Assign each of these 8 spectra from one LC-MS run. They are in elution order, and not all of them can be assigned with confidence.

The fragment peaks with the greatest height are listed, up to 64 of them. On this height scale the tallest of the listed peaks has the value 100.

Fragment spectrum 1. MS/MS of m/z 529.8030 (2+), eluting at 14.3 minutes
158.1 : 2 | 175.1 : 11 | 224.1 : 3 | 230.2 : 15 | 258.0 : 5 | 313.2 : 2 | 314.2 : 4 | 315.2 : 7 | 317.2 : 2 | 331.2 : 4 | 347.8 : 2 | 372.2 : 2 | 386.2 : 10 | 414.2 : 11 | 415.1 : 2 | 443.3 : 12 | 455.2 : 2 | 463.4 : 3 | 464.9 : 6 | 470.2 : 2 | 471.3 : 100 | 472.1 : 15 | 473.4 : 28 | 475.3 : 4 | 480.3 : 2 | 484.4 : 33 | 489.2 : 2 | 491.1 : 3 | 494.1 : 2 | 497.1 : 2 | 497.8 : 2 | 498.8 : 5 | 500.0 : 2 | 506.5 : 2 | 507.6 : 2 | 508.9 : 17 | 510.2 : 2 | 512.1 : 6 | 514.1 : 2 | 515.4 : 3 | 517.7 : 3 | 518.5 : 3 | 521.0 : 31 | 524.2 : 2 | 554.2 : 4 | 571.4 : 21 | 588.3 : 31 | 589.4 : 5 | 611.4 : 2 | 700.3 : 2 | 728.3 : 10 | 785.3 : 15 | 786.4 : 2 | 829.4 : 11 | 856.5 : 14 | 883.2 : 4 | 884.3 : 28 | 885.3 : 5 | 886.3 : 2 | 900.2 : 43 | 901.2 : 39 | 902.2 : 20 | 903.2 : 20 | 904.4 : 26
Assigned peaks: 175.1 (y_1) | 313.2 (y_3-H2O) | 314.2 (y_3-NH3) | 331.2 (y_3) | 443.3 (a_2) | 471.3 (b_2) | 472.1 (b_2 isotope) | 473.4 (y_6++) | 491.1 (y_4) | 521.0 (p-H2O++) | 588.3 (y_5) | 589.4 (y_5 isotope) | 728.3 (b_4) | 785.3 (b_5) | 786.4 (b_5 isotope) | 856.5 (a_6) | 884.3 (b_6) | 885.3 (b_6 isotope)
Best match: [Acetyl]-AK[TMT6plex]PC[Carbamidomethyl]GVR (good)
Monoisotopic mass: 1057.5905 Da

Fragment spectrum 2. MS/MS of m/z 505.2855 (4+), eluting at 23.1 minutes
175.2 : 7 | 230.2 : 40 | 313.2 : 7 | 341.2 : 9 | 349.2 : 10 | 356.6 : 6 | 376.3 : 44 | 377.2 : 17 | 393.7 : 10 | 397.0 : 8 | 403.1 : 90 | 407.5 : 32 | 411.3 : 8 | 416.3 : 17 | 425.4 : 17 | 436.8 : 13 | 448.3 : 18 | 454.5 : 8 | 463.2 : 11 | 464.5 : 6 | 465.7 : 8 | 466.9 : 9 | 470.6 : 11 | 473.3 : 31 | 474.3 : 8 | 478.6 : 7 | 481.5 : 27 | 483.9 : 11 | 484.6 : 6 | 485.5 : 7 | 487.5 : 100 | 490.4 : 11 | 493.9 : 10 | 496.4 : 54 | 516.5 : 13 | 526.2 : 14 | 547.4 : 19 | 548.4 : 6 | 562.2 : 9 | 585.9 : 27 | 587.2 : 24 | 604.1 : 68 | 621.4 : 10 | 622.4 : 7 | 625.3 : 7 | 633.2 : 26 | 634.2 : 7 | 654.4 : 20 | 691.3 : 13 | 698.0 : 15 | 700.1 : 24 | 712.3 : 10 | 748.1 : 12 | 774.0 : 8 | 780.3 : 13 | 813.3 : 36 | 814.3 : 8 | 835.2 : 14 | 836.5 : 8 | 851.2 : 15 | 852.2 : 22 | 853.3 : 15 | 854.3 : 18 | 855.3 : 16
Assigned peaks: nothing assigned
Best match: unknown

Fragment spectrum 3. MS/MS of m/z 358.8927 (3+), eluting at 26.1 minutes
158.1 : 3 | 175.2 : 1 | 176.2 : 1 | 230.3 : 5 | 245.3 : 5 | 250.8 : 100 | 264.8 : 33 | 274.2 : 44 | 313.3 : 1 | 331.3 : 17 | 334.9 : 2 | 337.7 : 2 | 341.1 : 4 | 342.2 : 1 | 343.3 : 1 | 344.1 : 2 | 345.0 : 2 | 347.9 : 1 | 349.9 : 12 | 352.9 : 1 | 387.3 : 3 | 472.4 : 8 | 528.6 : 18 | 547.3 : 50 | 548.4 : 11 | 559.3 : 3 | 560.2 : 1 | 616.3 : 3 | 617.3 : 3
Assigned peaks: nothing assigned
Best match: no confident match

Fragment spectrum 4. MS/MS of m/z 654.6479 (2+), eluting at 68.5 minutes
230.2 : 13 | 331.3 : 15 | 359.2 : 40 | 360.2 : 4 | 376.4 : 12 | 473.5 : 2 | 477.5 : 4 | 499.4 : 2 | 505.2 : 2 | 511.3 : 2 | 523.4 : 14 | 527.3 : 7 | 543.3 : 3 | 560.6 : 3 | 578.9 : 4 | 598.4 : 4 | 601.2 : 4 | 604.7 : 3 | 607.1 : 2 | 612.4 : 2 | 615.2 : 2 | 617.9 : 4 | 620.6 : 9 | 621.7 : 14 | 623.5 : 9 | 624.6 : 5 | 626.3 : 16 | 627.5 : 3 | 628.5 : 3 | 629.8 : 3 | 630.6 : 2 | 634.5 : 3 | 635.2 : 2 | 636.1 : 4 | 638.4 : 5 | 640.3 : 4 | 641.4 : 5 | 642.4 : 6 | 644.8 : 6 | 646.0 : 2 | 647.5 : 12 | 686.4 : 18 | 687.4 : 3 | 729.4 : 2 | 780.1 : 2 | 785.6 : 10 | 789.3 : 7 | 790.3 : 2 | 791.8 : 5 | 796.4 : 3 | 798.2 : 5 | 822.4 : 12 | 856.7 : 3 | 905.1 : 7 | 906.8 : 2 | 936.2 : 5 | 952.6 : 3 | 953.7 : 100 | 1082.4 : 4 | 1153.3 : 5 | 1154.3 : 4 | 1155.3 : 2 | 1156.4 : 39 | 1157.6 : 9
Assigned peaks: nothing assigned
Best match: not identified

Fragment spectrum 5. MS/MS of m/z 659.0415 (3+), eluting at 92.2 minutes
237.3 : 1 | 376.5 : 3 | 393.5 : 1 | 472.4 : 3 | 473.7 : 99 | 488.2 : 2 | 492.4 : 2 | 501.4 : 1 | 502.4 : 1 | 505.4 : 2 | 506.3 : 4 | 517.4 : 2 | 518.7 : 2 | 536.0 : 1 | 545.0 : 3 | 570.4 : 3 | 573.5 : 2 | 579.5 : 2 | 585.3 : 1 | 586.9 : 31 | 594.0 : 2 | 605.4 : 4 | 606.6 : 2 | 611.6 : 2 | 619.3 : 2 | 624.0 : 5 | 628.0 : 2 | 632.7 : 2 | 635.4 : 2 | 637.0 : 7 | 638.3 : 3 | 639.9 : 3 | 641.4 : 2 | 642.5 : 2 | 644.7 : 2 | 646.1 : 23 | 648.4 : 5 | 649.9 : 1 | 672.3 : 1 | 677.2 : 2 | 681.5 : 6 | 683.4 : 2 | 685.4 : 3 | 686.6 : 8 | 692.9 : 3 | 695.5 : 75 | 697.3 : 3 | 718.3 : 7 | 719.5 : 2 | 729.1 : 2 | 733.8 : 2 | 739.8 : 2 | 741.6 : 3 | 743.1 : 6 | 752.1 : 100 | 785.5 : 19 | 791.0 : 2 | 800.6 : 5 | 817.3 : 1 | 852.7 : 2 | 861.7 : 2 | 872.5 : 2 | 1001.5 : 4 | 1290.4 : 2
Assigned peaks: nothing assigned
Best match: not identified

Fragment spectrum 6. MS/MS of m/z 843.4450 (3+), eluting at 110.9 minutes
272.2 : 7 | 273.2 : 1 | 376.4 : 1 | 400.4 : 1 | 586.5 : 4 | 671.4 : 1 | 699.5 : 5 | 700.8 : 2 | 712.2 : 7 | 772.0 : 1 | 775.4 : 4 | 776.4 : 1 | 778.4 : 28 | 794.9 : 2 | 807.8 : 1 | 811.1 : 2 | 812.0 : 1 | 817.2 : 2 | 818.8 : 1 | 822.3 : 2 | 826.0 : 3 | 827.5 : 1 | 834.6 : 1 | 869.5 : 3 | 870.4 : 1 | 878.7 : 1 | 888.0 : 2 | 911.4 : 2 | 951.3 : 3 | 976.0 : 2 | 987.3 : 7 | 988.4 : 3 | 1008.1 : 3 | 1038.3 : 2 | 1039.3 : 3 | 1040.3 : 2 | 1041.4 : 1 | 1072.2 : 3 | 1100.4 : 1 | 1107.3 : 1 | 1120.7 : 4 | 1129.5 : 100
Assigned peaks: 272.2 (y_2) | 712.2 (b_9++) | 869.5 (b_11++) | 951.3 (b_12++) | 1129.5 (b_15++)
Best match: [TMT6plex]-VSYSLNGK[TMT6plex]DWEYIQDPR (tentative)

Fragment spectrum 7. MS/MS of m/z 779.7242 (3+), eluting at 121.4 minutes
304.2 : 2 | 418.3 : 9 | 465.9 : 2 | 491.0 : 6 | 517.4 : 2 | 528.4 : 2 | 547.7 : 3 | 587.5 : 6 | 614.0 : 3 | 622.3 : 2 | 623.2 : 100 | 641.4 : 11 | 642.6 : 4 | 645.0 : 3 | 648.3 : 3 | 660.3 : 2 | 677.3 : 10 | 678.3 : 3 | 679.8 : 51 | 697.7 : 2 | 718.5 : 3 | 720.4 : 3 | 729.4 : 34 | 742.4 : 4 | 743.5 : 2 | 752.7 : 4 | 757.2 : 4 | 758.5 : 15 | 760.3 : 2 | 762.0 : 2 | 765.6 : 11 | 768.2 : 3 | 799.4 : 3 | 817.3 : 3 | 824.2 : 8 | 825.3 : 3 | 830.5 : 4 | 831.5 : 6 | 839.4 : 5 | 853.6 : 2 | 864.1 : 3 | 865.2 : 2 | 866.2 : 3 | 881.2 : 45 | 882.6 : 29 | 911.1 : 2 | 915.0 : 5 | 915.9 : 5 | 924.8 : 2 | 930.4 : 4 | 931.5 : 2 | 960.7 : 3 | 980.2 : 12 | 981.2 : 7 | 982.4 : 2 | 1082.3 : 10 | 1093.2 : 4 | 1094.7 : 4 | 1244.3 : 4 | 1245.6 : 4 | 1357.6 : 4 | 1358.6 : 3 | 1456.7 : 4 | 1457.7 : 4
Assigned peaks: 304.2 (y_2) | 418.3 (y_3) | 528.4 (b_3) | 623.2 (b_10++) | 641.4 (b_4) | 642.6 (b_4 isotope) | 677.3 (y_5) | 678.3 (y_5 isotope) | 679.8 (b_11++) | 729.4 (b_12++) | 742.4 (b_5) | 743.5 (b_5 isotope) | 799.4 (b_6) | 824.2 (y_6) | 825.3 (y_6 isotope) | 881.2 (y_7) | 911.1 (b_15++) | 930.4 (b_7) | 931.5 (b_7 isotope) | 980.2 (y_8) | 981.2 (y_8 isotope) | 1082.3 (b_18++) | 1357.6 (b_11) | 1358.6 (b_11 isotope) | 1456.7 (b_12) | 1457.7 (b_12 isotope)
Best match: [TMT6plex]-GQLITGMDQALVGM[Oxidation]C[Carbamidomethyl]VNER (firm)
Monoisotopic mass: 2336.1490 Da

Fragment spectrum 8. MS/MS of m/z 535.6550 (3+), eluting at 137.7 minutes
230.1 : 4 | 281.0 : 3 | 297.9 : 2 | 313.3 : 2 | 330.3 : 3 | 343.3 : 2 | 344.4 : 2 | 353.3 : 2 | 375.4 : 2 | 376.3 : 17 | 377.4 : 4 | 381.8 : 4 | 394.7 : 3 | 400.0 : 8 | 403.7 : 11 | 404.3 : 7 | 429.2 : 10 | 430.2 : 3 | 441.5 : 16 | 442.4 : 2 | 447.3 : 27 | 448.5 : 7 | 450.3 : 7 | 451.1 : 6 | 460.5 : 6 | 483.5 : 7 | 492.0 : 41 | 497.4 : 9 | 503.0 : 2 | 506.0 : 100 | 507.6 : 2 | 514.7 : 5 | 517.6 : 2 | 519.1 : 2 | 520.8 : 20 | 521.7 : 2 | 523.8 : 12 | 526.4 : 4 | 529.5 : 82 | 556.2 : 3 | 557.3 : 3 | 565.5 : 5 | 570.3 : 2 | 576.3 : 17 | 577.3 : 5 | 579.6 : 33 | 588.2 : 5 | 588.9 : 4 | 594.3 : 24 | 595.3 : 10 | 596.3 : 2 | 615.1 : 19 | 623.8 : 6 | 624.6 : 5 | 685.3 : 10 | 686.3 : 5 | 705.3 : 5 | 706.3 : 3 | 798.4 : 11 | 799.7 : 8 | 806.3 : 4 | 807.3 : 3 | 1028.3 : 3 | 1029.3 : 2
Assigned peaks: nothing assigned
Best match: not identified

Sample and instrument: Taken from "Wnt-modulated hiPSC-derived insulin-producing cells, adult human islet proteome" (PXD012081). organism=Homo sapiens. Recorded for this sample: run type: fraction series; material: hiPSC-derived pancreatic endocrine cells and adult pancreatic islets (mixed in TMT pool); extract: basic pH reversed-phase peptide fraction. Proteins were cut into peptides with trypsin. Mass spectrometer: Orbitrap Fusion. Fragmentation method: CID. Fragment masses are of low resolution, good to about 0.5 m/z.